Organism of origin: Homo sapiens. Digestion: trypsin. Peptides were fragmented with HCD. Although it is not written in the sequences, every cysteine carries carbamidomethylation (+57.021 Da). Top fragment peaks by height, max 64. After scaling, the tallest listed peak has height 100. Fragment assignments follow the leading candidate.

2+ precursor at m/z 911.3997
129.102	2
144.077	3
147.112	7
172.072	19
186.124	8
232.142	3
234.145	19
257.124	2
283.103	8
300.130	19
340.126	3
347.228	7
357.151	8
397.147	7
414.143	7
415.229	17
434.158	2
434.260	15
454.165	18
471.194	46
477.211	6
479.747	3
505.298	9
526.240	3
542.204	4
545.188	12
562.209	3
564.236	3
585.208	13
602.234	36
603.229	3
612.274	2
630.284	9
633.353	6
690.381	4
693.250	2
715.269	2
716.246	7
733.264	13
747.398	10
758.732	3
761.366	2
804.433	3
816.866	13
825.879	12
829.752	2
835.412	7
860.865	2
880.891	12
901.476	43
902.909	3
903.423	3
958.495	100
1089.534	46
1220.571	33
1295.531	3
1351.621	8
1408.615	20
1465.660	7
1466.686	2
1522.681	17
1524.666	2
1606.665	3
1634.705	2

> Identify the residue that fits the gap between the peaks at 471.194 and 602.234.
They sit 131.040 apart, and that matches methionine (M) (residue mass 131.040).

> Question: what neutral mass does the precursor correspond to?
1820.785 Da, the result of (m/z minus 1.00728) times 2.

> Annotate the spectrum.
{"147.11": "y1", "234.15": "y2", "347.23": "y3", "434.26": "y4", "505.30": "y5", "633.35": "y7", "690.38": "y8", "747.40": "y9", "901.48": "y11", "958.50": "y12", "479.75": "y12(2+)", "1089.53": "y13", "1220.57": "y14", "1351.62": "y15", "1465.66": "y17", "1522.68": "y18", "825.88": "y19(2+)", "172.07": "b1", "300.13": "b2", "357.15": "b3", "471.19": "b5", "602.23": "b6", "129.10": "y1-18", "816.87": "y19-18(2+)", "283.10": "b2-17", "340.13": "b3-17", "397.15": "b4-17", "454.17": "b5-17", "585.21": "b6-17", "715.27": "b7-18", "716.25": "b7-17", "144.08": "a1", "257.12": "int. GGAA"}

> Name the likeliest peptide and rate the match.
[+43.0058]-QQGGGMMMGPGGGGAASLSK (highly likely)

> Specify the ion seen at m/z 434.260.
The ion at m/z 434.260 is y4, corresponding to the last 4 residues (SLSK), charge 1+.

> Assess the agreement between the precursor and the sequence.
The theoretical m/z is 911.4057, which gives an error of -6.5 ppm.

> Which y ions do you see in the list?
y1, y2, y3, y4, y5, y7, y8, y9, y11, y12, y13, y14, y15, y17, y18 and y19.

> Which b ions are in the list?
b1, b2, b3, b5 and b6.